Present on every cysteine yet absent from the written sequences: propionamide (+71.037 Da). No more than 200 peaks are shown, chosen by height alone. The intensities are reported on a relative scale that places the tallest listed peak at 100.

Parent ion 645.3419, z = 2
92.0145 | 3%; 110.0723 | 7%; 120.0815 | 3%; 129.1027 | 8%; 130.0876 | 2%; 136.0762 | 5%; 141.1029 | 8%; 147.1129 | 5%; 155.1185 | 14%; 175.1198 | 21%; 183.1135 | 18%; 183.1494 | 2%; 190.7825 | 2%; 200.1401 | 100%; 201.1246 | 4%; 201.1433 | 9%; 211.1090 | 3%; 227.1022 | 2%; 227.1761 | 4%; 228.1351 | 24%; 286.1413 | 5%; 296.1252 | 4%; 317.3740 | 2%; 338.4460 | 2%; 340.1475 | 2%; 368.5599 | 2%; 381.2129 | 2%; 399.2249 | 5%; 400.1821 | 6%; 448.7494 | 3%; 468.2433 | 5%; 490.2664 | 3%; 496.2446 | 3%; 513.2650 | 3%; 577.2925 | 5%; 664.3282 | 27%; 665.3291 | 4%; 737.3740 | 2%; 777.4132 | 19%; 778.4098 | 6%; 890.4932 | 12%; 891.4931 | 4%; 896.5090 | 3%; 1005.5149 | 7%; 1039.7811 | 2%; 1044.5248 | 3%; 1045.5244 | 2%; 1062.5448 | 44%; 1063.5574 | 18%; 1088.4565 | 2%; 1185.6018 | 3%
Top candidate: NIGDLLSSSIDR
Estimated confidence: 0.99
Competing matches: n/a
Modified residues: none; Share of listed intensity explained: 79%; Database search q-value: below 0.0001; Neutral mass: 1288.669 Da; Order not fixed by the main ion series: N1-I2, S9-D11
Assigned peaks: y1 (175.1198), internal-LS-H2O (183.1135), a2 (200.1401), internal-LS (201.1246), a2 iso1 (201.1433), b2-NH3 (211.1090), internal-LL (227.1761), b2 (228.1351), internal-IGD (286.1413), internal-IGDL (399.2249), b4 (400.1821), y4 (490.2664), b5-NH3 (496.2446), b5 (513.2650), y5 (577.2925), y6 (664.3282), y6 iso1 (665.3291), y7 (777.4132), y7 iso1 (778.4098), y8 (890.4932), y8 iso1 (891.4931), y9 (1005.5149), y10-H2O (1044.5248), y10-H2O iso1 (1045.5244), y10 (1062.5448), y10 iso1 (1063.5574)

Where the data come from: The sample derives from Homo sapiens. Protease used: trypsin. The mass spectrometer used was Orbitrap Fusion, with HCD as the fragmentation method.